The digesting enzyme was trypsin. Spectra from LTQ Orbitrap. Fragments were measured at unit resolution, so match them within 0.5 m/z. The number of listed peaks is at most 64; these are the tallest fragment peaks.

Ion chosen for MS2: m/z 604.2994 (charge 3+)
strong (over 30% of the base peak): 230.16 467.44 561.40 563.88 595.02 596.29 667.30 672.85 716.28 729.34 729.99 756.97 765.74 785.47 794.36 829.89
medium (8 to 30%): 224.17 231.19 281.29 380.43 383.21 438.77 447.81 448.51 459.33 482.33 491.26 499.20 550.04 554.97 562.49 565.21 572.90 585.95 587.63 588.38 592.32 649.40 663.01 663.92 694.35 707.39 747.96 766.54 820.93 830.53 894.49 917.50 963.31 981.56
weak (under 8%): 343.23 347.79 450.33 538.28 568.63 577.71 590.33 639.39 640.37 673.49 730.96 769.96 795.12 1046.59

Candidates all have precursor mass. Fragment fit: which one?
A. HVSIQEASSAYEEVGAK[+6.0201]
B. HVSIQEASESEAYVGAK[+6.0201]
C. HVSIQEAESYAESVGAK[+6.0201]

C (HVSIQEAESYAESVGAK[+6.0201]). In terms of matched b and y ions, the counts are 13 for A, 15 for B and 24 for C.

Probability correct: 99%
Fragment matches:
224.17	y2
281.29	y3
380.43	y4
467.44	y5
596.29	y6
667.30	y7
830.53	y8
917.50	y9
459.33	y9++
1046.59	y10
565.21	b5
694.35	b6
347.79	b6++
383.21	b7++
894.49	b8
447.81	b8++
981.56	b9
491.26	b9++
572.90	b10++
672.85	b12++
716.28	b13++
794.36	b15++
829.89	b16++
649.40	y7-H2O
438.77	b8-H2O++
482.33	b9-H2O++
563.88	b10-H2O++
663.92	b12-H2O++
707.39	b13-H2O++
756.97	b14-H2O++
785.47	b15-H2O++
820.93	b16-H2O++
765.74	b14++ or b7